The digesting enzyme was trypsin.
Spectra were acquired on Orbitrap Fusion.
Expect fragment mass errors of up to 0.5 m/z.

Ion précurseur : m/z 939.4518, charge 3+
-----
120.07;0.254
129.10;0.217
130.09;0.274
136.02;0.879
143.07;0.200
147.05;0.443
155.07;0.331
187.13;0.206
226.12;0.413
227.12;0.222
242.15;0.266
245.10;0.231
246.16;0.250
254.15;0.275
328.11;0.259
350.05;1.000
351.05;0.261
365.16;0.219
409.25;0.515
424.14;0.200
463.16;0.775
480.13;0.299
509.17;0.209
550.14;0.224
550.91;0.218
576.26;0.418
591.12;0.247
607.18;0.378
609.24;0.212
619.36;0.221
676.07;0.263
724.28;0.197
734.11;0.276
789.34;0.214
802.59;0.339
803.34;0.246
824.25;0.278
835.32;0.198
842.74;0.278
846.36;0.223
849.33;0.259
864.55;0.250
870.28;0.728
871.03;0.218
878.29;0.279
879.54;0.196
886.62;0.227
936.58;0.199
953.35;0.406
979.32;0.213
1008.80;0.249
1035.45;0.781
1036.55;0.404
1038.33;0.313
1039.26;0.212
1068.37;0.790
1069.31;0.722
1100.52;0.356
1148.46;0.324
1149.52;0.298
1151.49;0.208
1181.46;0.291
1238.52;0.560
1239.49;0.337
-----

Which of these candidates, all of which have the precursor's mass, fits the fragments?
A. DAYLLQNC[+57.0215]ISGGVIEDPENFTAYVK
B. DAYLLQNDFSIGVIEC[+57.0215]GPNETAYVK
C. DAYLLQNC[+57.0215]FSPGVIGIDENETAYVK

Candidate C.

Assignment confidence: 0.99
Annotation:
350.05  b3
136.02  immonium Y
1068.37  y9
463.16  b4
1238.52  y11
409.25  y3
147.05  y1
576.26  b5
953.35  y8
802.59  y15++
1239.49  y11 isotope
480.13  y4
1181.46  y10
824.25  y7
130.09  y1-NH3
351.05  b3 isotope
120.07  immonium F
246.16  y2
846.36  y16++
129.10  y1-H2O
187.13  b2
724.28  b13-H2O++